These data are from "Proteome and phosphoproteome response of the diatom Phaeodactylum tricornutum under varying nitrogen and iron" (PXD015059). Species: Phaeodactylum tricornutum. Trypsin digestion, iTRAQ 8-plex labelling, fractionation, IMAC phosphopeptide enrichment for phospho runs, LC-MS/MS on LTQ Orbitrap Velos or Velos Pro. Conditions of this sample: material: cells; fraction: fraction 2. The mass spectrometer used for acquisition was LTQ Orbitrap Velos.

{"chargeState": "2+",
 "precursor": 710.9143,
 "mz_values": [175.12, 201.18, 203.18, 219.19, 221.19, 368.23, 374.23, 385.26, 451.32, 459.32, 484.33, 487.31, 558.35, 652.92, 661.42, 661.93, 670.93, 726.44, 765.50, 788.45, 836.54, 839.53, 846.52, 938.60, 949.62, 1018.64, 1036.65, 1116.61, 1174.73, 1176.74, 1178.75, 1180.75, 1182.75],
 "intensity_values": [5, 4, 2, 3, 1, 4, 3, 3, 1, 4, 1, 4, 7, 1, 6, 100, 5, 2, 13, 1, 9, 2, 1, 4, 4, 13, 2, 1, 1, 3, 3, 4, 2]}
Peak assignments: 661.93 [precursor-98^2], 765.50 [y7], 836.54 [y8], 558.35 [b3-98], 175.12 [y1], 938.60 [b7-98], 487.31 [b2-98], 949.62 [y9], 368.23 [y3-17], 385.26 [y3], 839.53 [b6-98], 726.44 [b5-98], 484.33 [y4]
First choice: (itraq8)-S(ph)IAPAIVPLR
ID confidence: confident
Precursor mass error: -1.2 ppm | Order not fixed by the main ion series: P4-I6, P8-L9